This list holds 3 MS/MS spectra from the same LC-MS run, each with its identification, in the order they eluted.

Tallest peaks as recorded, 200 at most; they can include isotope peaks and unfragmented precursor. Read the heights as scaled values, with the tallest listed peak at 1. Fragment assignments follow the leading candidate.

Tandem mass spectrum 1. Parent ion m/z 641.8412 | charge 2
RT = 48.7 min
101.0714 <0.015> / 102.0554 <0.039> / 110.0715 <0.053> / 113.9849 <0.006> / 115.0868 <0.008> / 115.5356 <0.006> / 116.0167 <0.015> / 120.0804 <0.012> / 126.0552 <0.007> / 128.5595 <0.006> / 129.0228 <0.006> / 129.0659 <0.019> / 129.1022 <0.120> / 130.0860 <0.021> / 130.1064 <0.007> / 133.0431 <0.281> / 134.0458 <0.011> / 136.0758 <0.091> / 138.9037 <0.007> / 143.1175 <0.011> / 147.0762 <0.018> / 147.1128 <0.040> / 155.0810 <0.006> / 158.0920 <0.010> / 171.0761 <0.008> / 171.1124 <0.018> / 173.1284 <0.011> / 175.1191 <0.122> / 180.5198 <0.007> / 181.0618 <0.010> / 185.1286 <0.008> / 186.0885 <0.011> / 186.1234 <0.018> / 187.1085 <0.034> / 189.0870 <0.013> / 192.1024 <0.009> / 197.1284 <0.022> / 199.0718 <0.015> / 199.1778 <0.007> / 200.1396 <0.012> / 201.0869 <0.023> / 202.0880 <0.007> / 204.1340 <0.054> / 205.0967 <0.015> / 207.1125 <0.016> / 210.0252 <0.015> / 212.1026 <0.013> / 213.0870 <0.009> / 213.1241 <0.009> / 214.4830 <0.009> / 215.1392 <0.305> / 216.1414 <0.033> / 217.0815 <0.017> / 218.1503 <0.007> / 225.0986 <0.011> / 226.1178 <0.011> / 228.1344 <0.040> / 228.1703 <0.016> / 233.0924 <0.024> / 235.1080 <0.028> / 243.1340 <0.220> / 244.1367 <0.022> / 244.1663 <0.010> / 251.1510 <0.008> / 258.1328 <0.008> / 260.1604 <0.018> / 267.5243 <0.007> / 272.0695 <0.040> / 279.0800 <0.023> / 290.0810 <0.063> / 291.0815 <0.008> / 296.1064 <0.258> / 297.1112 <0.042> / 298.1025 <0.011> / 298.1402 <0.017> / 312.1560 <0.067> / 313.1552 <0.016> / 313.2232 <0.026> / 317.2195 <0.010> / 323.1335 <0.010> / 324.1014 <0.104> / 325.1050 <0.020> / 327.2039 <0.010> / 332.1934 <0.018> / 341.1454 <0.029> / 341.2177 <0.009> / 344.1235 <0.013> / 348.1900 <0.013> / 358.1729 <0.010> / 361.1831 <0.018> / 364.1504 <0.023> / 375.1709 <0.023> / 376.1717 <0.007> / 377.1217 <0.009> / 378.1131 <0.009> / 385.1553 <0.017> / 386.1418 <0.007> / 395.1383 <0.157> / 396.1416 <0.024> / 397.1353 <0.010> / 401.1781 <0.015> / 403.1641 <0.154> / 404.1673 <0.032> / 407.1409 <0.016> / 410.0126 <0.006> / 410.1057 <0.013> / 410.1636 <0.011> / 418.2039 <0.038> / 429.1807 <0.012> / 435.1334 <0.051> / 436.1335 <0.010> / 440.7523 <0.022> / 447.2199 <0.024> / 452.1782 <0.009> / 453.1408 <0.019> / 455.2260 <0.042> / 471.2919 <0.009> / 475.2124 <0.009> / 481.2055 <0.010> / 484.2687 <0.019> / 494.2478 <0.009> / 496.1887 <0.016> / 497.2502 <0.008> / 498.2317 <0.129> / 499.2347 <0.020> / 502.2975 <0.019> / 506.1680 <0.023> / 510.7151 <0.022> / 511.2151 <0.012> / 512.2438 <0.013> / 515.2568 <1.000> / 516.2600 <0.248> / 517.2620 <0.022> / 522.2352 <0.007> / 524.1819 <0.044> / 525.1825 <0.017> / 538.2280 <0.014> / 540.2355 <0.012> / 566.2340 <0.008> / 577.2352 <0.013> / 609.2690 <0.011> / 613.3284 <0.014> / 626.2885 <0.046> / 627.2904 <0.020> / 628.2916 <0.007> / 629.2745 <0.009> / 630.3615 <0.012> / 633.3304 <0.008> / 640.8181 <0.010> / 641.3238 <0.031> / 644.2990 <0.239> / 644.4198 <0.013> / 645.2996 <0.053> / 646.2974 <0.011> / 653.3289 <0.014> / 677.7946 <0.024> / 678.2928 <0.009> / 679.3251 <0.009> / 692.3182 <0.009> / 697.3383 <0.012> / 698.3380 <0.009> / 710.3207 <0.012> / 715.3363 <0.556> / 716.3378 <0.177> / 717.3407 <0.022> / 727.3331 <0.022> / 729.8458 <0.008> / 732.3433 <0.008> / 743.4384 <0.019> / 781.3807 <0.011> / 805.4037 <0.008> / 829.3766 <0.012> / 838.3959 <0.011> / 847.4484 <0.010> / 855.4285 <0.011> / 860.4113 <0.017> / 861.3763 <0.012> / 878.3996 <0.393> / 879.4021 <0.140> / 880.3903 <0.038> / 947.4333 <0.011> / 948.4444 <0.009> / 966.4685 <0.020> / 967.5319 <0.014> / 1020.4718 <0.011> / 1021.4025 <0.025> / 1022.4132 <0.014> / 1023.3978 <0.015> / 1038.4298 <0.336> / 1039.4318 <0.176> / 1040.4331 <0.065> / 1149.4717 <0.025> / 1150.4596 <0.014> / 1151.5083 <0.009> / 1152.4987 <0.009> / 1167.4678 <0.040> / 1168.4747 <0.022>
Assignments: 147.1128 = y1 +K, 204.1340 = y2 +G, 317.2195 = y3 +I, 502.2975 = y5 +GQ, 630.3615 = y6 +Q, 743.4384 = y7 +I, 440.7523 = y8 2+ +H, 967.5319 = y9 +S, 484.2687 = y9 2+, 217.0815 = b2 +DT, 540.2355 = b5 +VSH, 653.3289 = b6 +I, 781.3807 = b7 +Q, 838.3959 = b8 +G, 966.4685 = b9 +Q, 129.1022 = y1-H2O, 130.0860 = y1-NH3, 186.1234 = y2-H2O, 187.1085 = y2-NH3, 613.3284 = y6-NH3, 199.0718 = b2-H2O, 298.1402 = b3-H2O, 522.2352 = b5-H2O, 189.0870 = a2, 512.2438 = a5, 633.3304 = parent-NH3 2+, 101.0714 = imm(Q), 110.0715 = imm(H), 130.1064 = y1-H2O isotope
Sequence: DTVSHIQGQIGK, good, 90%

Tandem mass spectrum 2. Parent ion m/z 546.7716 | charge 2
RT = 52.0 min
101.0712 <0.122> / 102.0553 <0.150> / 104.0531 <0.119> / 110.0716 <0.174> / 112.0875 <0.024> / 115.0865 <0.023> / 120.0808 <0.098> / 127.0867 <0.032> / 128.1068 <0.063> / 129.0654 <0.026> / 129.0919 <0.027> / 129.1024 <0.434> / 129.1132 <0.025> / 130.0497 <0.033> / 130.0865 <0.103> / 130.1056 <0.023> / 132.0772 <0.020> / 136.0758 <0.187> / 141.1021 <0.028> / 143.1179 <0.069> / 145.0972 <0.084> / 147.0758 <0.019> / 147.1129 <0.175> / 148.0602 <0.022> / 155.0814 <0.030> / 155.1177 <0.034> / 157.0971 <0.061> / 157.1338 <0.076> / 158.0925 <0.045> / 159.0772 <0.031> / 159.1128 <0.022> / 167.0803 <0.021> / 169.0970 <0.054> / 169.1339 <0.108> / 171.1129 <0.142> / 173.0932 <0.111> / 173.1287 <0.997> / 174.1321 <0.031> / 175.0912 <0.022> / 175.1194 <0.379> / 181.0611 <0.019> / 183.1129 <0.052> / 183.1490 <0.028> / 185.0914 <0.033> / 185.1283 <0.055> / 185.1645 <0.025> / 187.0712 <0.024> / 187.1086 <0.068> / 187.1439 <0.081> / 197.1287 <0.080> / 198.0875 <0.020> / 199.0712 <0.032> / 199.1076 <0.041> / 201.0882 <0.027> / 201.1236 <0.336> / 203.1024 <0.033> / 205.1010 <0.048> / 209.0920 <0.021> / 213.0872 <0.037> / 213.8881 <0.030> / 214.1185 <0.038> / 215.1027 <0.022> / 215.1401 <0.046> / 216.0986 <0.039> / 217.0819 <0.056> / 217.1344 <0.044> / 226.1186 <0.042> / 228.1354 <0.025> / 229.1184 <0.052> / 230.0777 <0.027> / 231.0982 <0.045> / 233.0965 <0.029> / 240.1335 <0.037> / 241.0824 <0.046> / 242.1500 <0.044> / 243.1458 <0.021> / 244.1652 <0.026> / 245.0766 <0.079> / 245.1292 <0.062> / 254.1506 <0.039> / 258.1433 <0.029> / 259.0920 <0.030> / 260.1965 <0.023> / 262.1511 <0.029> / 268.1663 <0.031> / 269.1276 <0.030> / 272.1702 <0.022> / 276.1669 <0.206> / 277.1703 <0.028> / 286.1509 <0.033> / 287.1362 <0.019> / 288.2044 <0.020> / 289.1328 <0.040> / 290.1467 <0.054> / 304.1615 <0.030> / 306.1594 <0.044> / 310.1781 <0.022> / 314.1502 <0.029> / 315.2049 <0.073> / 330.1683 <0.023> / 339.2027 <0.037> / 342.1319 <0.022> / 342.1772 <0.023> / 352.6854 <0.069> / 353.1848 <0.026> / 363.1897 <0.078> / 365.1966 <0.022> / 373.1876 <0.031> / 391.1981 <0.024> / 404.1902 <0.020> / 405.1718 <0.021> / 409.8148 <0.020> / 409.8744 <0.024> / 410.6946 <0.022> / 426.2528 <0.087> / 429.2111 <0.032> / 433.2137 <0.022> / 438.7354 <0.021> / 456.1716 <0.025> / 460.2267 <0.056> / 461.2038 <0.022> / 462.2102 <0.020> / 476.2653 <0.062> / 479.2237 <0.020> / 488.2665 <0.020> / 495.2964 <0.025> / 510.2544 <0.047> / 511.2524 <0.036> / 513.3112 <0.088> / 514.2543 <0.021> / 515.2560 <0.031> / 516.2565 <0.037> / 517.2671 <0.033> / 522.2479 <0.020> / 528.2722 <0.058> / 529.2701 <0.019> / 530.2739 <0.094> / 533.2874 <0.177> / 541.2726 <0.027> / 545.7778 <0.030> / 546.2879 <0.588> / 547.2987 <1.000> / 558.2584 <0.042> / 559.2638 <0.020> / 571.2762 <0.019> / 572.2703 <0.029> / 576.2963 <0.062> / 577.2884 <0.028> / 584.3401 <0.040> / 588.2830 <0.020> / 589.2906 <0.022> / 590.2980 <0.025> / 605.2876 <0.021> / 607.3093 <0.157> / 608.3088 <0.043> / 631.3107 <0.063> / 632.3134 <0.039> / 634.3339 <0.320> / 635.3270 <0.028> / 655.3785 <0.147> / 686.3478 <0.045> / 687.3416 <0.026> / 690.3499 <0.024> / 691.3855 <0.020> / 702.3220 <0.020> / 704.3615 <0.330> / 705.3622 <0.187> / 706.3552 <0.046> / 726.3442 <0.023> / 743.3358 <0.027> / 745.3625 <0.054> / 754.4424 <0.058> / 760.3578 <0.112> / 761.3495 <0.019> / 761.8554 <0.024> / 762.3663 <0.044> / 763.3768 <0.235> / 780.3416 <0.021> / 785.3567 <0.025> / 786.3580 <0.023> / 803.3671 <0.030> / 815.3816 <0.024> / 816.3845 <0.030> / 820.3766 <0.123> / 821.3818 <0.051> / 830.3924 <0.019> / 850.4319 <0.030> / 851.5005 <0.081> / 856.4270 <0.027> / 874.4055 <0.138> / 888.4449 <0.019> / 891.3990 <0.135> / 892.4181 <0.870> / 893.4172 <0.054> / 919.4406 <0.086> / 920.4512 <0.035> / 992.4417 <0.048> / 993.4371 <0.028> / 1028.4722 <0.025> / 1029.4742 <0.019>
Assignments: 175.1194 = y1 +R, 306.1594 = y2 +M, 476.2653 = y4 +GI, 533.2874 = y5 +G, 634.3339 = y6 +T, 763.3768 = y7 +E, 892.4181 = y8 +E, 201.1236 = b2 +TV, 330.1683 = b3 +E, 158.0925 = y1-NH3, 289.1328 = y2-NH3, 516.2565 = y5-NH3, 745.3625 = y7-H2O, 373.1876 = y7-H2O 2+, 874.4055 = y8-H2O, 183.1129 = b2-H2O, 173.1287 = a2, 198.0875 = internal TGG-H2O, 216.0986 = internal TGG, 228.1354 = internal GGI, 102.0553 = imm(E), 104.0531 = imm(M), 112.0875 = imm(R-NH3), 129.1132 = imm(R), 174.1321 = a2 isotope, 893.4172 = y8 isotope
Sequence: TVEETGGIMR, firm, 99%

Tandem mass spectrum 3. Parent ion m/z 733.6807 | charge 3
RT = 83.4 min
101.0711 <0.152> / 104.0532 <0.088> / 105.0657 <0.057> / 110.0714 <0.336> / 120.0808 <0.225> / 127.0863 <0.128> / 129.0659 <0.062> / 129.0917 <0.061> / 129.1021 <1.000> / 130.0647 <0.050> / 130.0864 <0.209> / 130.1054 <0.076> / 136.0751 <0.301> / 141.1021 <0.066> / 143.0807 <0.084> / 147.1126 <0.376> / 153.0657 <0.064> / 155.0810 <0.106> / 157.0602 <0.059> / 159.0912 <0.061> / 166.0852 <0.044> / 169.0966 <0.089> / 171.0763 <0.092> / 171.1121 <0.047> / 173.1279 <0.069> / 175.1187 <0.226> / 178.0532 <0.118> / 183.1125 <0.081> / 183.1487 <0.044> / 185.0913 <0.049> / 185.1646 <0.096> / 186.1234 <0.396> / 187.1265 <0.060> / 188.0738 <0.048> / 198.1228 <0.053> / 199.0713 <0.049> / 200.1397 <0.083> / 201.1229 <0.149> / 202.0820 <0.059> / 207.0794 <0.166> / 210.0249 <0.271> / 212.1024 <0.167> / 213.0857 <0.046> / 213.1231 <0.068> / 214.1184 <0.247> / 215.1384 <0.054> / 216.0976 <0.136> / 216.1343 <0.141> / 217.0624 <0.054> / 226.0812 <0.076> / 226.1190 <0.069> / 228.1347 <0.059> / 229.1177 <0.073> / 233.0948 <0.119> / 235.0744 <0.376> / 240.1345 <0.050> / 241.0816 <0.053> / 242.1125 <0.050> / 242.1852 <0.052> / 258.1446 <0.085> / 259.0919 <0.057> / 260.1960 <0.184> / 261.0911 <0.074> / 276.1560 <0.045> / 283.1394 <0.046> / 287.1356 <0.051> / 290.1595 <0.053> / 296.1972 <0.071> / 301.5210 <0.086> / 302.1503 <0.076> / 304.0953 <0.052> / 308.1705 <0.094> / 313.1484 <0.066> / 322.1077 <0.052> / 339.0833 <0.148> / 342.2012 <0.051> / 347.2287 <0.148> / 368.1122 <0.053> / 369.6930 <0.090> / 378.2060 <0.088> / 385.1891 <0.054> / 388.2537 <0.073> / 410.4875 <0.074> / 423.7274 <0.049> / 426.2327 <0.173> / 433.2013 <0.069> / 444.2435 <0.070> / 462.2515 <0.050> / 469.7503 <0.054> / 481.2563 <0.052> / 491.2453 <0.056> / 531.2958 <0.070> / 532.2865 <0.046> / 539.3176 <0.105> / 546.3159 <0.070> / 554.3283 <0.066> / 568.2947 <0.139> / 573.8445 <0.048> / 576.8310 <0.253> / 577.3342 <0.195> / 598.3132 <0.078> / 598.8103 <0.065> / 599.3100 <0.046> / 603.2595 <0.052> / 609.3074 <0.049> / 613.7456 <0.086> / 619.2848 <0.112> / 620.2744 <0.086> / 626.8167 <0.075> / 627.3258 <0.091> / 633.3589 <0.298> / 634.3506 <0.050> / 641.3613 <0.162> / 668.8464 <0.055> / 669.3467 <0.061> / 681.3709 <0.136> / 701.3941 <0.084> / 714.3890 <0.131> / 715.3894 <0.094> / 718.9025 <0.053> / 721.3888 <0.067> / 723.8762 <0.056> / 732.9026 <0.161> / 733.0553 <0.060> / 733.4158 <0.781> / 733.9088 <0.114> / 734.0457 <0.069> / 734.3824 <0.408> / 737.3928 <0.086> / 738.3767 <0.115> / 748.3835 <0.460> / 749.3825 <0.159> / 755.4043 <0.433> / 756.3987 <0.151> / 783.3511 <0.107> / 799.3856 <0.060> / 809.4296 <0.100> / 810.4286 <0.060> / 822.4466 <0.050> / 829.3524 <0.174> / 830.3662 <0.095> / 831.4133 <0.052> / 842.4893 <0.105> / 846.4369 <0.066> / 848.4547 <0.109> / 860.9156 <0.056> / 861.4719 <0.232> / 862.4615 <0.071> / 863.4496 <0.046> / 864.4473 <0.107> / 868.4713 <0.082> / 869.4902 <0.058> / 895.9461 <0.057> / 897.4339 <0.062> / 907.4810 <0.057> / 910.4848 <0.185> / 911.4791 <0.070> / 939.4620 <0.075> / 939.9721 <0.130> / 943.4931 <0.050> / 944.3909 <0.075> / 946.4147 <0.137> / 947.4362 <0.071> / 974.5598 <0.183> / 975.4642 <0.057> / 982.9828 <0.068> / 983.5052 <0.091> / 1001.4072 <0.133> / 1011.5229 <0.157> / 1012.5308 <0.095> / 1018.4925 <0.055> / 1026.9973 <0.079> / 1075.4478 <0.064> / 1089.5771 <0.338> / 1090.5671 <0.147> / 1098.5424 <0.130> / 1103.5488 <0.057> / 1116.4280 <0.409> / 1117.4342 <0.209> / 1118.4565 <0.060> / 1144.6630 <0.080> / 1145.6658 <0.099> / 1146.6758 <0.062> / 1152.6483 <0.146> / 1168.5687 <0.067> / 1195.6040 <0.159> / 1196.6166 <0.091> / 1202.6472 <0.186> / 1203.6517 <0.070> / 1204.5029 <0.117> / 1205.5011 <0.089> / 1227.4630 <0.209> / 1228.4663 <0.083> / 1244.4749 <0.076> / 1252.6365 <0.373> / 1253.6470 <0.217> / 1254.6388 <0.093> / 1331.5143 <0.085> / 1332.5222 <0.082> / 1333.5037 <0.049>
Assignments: 147.1126 = y1 +K, 260.1960 = y2 +L, 388.2537 = y3 +Q, 546.3159 = y5 +SA, 633.3589 = y6 +S, 748.3835 = y7 +D, 861.4719 = y8 +L, 974.5598 = y9 +L, 1089.5771 = y10 +D, 1202.6472 = y11 +I, 895.9461 = y16 2+, 939.4620 = y17 2+ +S, 982.9828 = y18 2+ +S, 235.0744 = b2 +M(ox)S, 322.1077 = b3 +S, 129.1021 = y1-H2O, 130.0864 = y1-NH3, 242.1852 = y2-H2O, 308.1705 = y6-H2O 2+, 171.0763 = b2-CH4SO, 217.0624 = b2-H2O, 304.0953 = b3-H2O, 207.0794 = a2, 287.1356 = internal SAQ, 342.2012 = internal IDL, 444.2435 = internal DSKI, 101.0711 = imm(Q), 104.0532 = imm(M), 130.1054 = y1-H2O isotope, 749.3825 = y7 isotope, 939.9721 = y17 2+ isotope, 1203.6517 = y11 isotope
Sequence: M(ox)SSSEEDSKIDLLDSSAQLK, firm, 99%

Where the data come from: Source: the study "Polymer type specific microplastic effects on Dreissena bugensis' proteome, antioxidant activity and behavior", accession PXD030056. Taxonomy: Dreissena rostriformis bugensis. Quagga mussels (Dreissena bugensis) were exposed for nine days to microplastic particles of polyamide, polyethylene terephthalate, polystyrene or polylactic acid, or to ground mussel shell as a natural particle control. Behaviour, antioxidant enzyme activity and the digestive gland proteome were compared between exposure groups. Sample details: material: digestive gland. The digest was prepared with trypsin. The peptides were measured on Q Exactive HF-X.